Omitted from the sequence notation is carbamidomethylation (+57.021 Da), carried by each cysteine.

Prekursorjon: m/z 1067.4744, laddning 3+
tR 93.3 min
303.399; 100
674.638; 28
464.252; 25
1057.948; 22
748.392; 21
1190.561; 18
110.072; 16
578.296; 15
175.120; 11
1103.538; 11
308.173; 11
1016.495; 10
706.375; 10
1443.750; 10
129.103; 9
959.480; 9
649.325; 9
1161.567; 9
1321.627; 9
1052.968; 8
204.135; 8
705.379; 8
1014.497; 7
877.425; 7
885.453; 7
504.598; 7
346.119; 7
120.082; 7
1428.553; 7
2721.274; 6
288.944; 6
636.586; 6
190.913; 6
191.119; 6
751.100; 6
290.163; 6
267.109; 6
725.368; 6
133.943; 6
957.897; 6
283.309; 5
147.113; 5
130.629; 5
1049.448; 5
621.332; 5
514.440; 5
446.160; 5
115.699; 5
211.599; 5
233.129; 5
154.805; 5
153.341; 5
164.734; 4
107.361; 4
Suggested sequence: GLHGFHVHEFGDNTNGCMSSGPHFNPYGK (prob. 0.99)
Modifications: only the fixed ones
Formula: C140H194N42O42S2
Calculated monoisotopic mass: 3199.3777 Da
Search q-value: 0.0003
Measured neutral mass: 3199.401 Da
Ion assignments:
464.252  y4
748.392  b7
1190.561  y11
110.072  H immonium
578.296  y5
1103.538  y10
308.173  b3
1016.495  y9
129.103  y1-H2O
959.480  y8
649.325  b6
1161.567  b10
204.135  y2
1014.497  b9
885.453  b8
120.082  F immonium
290.163  b3-H2O
725.368  y6
147.113  y1
1049.448  b19++
621.332  a6

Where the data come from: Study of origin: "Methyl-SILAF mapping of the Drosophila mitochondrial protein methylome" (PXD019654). Species sampled: Drosophila melanogaster. The protease used was trypsin. Fragmentation was done with HCD.